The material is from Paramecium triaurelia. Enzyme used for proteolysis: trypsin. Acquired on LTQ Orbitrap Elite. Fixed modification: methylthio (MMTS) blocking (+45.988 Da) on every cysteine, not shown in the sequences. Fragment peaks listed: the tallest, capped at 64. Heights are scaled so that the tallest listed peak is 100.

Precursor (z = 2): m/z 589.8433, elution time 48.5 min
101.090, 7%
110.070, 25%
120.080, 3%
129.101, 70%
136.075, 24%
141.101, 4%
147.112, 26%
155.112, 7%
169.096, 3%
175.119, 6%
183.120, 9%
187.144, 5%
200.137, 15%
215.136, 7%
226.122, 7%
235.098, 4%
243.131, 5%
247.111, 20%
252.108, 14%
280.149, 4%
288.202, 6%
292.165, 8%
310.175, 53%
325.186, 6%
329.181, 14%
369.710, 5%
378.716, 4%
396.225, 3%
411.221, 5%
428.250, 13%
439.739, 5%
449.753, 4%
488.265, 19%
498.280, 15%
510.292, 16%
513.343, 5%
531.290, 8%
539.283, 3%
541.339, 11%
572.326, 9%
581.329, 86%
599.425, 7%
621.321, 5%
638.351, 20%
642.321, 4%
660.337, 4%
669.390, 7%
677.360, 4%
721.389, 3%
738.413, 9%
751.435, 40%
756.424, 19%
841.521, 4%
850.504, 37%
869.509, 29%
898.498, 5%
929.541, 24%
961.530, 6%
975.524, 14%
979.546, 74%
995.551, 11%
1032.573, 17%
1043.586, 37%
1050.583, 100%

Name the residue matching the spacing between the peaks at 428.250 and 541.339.
The difference is 113.089, which corresponds to leucine or isoleucine (L/I), residue mass 113.084.

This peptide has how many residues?
A total of 10 residues.

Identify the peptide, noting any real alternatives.
KAEVIQSIYK
P(correct): 0.99

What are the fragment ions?
m/z 129.10: y1-H2O
m/z 136.08: immonium Y
m/z 147.11: y1
m/z 200.14: b2
m/z 292.17: y2-H2O
m/z 310.18: y2
m/z 329.18: b3
m/z 369.71: b7-H2O++
m/z 378.72: b7++
m/z 411.22: b4-NH3
m/z 428.25: b4
m/z 510.29: y4
m/z 513.34: a5
m/z 541.34: b5
m/z 581.33: precursor-NH3++
m/z 621.32: y5-NH3
m/z 638.35: y5
m/z 669.39: b6
m/z 738.41: b7-H2O
m/z 751.44: y6
m/z 756.42: b7
m/z 850.50: y7
m/z 869.51: b8
m/z 961.53: y8-H2O
m/z 979.55: y8
m/z 1032.57: b9
m/z 1050.58: y9

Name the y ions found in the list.
y1, y2, y4, y5, y6, y7, y8 and y9.